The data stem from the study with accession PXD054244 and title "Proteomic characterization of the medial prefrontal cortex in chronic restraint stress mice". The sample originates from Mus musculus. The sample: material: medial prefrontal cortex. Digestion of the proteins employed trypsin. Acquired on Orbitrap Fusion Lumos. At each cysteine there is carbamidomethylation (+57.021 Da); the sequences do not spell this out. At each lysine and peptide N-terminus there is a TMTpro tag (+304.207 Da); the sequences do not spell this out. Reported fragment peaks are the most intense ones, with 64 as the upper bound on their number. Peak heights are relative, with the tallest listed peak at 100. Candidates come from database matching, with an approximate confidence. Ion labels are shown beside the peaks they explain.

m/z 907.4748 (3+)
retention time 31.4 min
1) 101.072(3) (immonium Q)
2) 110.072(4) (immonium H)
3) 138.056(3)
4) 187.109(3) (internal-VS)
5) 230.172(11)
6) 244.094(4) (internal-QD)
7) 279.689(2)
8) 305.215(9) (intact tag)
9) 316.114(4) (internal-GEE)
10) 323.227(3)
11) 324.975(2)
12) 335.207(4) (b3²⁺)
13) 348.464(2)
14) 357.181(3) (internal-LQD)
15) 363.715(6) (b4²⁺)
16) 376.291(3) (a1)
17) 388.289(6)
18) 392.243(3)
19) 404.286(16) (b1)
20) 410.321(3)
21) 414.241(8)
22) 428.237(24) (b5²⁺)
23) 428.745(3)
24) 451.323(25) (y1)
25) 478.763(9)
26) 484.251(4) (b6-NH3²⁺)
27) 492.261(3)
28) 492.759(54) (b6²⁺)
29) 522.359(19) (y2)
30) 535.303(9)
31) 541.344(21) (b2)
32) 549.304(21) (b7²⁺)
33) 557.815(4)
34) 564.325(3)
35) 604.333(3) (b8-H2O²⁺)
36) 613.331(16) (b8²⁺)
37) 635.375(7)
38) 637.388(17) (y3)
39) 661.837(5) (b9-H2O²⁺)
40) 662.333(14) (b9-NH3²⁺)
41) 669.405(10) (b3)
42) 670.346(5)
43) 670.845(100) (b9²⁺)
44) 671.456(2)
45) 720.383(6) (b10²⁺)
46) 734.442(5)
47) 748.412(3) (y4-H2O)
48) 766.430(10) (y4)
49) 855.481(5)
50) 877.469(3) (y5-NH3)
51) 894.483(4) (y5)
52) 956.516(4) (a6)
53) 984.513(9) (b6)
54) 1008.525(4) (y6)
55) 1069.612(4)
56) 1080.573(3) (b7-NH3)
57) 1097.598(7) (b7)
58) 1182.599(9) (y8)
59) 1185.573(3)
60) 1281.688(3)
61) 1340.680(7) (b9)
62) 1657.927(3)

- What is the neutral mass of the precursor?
  The m/z less the proton mass (1.00728), all multiplied by 3, is 2719.403 Da.

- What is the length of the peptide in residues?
  19 amino acid residues.

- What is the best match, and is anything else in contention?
  VHQGEELQDVVSSNQEDAK (prob. 99%)